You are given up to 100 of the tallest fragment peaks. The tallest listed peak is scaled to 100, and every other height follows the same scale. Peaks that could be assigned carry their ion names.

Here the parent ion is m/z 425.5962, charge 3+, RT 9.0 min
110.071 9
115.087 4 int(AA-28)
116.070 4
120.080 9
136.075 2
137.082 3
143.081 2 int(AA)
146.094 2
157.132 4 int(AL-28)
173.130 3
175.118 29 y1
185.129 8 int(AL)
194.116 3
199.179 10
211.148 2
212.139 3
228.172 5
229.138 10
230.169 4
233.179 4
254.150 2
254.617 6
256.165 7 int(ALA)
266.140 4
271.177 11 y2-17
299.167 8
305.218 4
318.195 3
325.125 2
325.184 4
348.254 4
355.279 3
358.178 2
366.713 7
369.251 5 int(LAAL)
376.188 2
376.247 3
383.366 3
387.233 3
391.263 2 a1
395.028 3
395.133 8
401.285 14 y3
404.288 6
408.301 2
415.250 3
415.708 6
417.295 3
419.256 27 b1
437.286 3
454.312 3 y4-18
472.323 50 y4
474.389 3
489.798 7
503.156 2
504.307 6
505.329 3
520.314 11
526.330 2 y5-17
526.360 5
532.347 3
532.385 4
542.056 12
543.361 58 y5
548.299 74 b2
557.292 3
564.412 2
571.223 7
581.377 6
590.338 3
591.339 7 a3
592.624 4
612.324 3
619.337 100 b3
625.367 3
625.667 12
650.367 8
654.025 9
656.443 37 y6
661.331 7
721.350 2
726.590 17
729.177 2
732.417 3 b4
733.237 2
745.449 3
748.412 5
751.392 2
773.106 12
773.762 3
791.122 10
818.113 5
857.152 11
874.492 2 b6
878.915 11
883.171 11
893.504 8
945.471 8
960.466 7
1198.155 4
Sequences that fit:
- [TMTpro]-NEALAALLR, 0.99
Formula: C50[13C]7H100N14[15N]2O16; Monoisotopic mass: 1273.7679 Da; Precursor error: -0.9 ppm; Explained intensity: 52%; Backbone bonds with an ion: 7 of 8; Protein: Plastin-3 (PLS3, P13797); Protein positions: 248-256; Precursor neutral mass: 1273.767 Da; Residues whose order the peaks leave open: none

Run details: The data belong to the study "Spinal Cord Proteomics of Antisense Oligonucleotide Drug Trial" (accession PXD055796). The sample material stems from Homo sapiens. Digestion of the proteins employed trypsin. Note that the data were acquired on Orbitrap Astral with HCD fragmentation.